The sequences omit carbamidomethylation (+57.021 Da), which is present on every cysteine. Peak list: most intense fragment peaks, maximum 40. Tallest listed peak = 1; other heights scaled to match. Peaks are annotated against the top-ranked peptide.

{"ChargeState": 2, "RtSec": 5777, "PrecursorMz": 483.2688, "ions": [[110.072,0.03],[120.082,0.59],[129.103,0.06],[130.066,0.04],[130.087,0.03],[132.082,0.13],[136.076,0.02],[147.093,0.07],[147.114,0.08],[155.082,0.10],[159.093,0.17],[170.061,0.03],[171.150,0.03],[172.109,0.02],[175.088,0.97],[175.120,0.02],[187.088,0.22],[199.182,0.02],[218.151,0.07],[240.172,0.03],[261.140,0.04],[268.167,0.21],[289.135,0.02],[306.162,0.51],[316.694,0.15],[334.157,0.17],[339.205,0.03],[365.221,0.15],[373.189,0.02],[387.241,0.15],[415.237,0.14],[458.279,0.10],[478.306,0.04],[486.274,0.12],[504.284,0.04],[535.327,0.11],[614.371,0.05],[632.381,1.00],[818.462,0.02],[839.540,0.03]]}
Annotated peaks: 147.114 y(1) +K, 218.151 y(2) +A, 365.221 y(3) +F, 478.306 y(4) +L, 535.327 y(5) +G, 268.167 y(5)++, 632.381 y(6) +P, 316.694 y(6)++, 818.462 y(7) +W, 334.157 b(2) +FW, 129.103 y(1)-H2O, 130.087 y(1)-NH3, 306.162 a(2), 155.082 PG internal, 415.237 PGLF internal, 486.274 PGLFA internal, 120.082 immonium F, 159.093 immonium W
Proposed sequence: FWPGLFAK
Confidence in the match: near certain, 99%
Could also be: none in contention
Modified residues: none
Chemical formula: C51H68N10O9
Calculated monoisotopic mass: 964.5171 Da
Precursor error: +6.2 ppm
Explained intensity: 64%
Bond coverage: 7 of 7
Protein match: Large ribosomal subunit protein P1 (RPLP1, P05386)
Position in protein: 42-49
Taxon: Homo sapiens
Neutral mass: 964.523 Da
Order taken from the database: none

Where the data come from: organism=Homo sapiens. Sample details: material: saliva; clinical group: healthy; fraction: 3. Acquired with HCD fragmentation.